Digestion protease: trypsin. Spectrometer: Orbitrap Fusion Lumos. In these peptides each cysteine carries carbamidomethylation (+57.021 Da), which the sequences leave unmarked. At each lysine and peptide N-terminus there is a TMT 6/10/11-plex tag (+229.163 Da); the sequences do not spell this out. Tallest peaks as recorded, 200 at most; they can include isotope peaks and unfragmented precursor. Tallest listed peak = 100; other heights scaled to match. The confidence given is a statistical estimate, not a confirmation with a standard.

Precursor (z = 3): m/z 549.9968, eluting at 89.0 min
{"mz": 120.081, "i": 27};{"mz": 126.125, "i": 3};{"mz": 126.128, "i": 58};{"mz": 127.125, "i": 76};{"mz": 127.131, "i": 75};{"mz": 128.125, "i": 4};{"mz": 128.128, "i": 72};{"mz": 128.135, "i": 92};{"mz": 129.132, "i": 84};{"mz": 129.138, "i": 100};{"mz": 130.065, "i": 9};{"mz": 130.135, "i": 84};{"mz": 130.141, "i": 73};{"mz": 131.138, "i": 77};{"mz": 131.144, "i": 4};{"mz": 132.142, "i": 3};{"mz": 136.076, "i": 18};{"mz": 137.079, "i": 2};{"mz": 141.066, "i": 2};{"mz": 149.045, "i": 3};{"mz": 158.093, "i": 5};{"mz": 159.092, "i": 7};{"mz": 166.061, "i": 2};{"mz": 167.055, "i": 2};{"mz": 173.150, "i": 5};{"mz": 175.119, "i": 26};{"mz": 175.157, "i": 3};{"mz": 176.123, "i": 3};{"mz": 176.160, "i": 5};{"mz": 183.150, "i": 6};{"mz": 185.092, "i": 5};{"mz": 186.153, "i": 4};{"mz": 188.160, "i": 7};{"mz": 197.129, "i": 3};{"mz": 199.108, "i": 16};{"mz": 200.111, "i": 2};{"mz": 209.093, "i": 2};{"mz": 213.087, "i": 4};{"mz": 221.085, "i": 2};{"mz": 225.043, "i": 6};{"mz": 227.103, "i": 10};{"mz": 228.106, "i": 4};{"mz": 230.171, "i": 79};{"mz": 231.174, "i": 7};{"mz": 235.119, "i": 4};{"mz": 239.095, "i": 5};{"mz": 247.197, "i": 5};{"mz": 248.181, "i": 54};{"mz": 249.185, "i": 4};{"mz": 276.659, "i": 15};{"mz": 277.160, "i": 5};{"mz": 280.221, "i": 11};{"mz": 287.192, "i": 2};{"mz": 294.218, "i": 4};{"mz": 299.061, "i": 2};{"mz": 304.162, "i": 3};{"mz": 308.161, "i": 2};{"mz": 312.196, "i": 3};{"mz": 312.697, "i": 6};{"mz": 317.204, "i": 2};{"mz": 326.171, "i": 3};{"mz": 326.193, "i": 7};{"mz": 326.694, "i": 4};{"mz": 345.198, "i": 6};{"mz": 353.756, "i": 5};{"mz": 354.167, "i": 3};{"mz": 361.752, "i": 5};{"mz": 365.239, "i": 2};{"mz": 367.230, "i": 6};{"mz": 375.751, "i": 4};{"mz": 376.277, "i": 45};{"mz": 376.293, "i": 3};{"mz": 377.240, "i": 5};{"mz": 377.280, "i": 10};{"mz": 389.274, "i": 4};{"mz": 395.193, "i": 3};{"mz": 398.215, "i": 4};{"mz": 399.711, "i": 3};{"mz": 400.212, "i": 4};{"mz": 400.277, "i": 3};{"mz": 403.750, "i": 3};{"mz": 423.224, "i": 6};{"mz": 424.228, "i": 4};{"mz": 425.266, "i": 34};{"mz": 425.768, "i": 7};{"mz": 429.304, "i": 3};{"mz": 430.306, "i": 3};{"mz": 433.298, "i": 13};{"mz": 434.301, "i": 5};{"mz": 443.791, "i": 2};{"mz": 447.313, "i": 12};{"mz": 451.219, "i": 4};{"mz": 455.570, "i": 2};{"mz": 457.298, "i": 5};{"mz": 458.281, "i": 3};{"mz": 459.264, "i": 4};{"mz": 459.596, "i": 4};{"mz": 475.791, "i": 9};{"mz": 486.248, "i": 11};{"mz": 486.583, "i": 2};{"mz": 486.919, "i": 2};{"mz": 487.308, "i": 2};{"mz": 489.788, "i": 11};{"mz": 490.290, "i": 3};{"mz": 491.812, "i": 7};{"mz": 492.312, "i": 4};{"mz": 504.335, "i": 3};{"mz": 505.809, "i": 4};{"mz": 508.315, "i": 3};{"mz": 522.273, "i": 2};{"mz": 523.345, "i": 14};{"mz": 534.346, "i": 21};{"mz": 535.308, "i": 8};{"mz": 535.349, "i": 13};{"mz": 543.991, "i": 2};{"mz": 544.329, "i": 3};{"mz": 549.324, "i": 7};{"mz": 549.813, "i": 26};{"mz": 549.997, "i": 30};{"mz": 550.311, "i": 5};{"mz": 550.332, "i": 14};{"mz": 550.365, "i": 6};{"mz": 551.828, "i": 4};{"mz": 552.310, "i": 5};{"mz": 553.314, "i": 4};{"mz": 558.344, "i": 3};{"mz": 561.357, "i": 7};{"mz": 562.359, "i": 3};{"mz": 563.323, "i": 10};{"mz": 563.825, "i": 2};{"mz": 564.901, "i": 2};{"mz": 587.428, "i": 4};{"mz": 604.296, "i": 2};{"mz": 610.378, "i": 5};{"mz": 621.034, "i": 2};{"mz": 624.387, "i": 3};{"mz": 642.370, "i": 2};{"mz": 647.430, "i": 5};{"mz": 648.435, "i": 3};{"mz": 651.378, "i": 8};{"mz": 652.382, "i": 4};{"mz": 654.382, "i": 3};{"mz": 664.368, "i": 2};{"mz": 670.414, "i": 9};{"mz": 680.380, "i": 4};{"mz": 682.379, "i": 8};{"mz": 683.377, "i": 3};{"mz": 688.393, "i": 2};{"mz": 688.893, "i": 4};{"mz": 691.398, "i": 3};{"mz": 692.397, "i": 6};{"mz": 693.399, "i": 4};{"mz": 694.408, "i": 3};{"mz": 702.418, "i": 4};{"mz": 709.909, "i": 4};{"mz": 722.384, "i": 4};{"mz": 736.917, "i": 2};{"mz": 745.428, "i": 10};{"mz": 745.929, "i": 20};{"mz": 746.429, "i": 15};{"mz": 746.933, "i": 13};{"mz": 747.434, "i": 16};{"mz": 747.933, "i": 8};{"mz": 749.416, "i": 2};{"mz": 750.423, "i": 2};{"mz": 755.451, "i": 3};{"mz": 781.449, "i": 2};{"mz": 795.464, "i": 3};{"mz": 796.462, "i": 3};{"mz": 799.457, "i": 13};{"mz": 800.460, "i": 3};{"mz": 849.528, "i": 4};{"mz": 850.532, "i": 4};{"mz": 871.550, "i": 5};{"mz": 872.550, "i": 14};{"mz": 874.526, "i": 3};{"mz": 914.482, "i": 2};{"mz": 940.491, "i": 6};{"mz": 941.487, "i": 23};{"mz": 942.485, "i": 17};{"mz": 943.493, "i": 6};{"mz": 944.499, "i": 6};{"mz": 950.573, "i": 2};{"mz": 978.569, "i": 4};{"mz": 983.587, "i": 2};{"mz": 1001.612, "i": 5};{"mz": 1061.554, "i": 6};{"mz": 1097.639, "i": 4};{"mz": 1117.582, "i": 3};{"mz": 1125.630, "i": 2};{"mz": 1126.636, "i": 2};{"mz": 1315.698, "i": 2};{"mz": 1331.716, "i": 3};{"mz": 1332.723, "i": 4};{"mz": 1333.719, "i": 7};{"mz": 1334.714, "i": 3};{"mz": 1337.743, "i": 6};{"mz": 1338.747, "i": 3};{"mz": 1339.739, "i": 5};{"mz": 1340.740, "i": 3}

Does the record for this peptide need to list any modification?
The answer is no.

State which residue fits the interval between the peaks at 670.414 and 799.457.
Gap 129.043: glutamate (E), residue mass 129.043.

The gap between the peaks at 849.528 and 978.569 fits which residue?
The peaks are 129.041 apart, matching glutamate (E) with residue mass 129.043.

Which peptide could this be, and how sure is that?
1) KFDEFFK | 0.99

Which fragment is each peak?
| m/z | ion |
|---|---|
| 120.081 | Imm-F |
| 126.125 | reporter |
| 126.128 | reporter |
| 127.125 | reporter |
| 127.131 | reporter |
| 128.125 | reporter |
| 128.128 | reporter |
| 128.135 | reporter |
| 129.132 | reporter |
| 129.138 | reporter |
| 130.135 | reporter |
| 130.141 | reporter |
| 131.138 | reporter |
| 131.144 | reporter |
| 132.142 | reporter+i |
| 230.171 | whole tag |
| 231.174 | whole tag+i |
| 294.218 | b1^2 |
| 376.277 | y1 |
| 377.280 | y1+i |
| 425.266 | b3^2 |
| 425.768 | b3^2+i |
| 489.788 | b4^2 |
| 490.290 | b4^2+i |
| 522.273 | y6-H2O^2 |
| 523.345 | y2 |
| 543.991 | precursor-H2O^3 |
| 544.329 | precursor-H2O^3+i |
| 549.997 | precursor^3 |
| 550.332 | precursor^3+i |
| 563.323 | b5^2 |
| 563.825 | b5^2+i |
| 587.428 | b1 |
| 670.414 | y3 |
| 781.449 | y4-H2O |
| 799.457 | y4 |
| 800.460 | y4+i |
| 849.528 | b3 |
| 850.532 | b3+i |
| 914.482 | y5 |
| 950.573 | a4 |
| 978.569 | b4 |
| 1061.554 | y6 |
| 1097.639 | a5 |
| 1125.630 | b5 |
| 1126.636 | b5+i |
Looks chimeric with: FASFIER, charge 2, m/z 549.81; its peaks: y1 175.119, y2 304.162, b3 535.308, b4 682.379, y6 722.384, b5 795.464